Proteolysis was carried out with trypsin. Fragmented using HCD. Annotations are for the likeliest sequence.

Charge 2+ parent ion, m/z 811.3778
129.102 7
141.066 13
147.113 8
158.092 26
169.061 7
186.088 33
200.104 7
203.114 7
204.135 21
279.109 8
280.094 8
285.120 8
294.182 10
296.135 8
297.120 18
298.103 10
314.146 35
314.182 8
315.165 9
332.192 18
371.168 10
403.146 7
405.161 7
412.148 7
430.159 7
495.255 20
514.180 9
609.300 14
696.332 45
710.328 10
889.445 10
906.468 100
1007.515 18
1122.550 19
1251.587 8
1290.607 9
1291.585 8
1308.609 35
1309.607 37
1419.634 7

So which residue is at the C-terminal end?
Lysine, symbol K.

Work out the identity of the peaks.
147.11 is y1 +K, 204.14 is y2 +G, 332.19 is y3 +Q, 495.26 is y4 +Y, 609.30 is y5 +N, 696.33 is y6 +S, 906.47 is y8 +PL, 1007.52 is y9 +T, 1122.55 is y10 +D, 1251.59 is y11 +E, 1308.61 is y12 +G, 186.09 is b2 +NA, 314.15 is b3 +Q, 371.17 is b4 +G, 129.10 is y1-H2O, 314.18 is y3-H2O, 315.17 is y3-NH3, 889.45 is y8-NH3, 1290.61 is y12-H2O, 1291.59 is y12-NH3, 1419.63 is y13-NH3, 710.33 is y13-NH3++, 169.06 is b2-NH3, 296.14 is b3-H2O, 297.12 is b3-NH3, 158.09 is a2, 200.10 is int(AQ), 403.15 is int(GEDT), 430.16 is int(QGED), 1309.61 is y12 isotope

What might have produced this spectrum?
NAQGEDTPLSNYQGK (99%)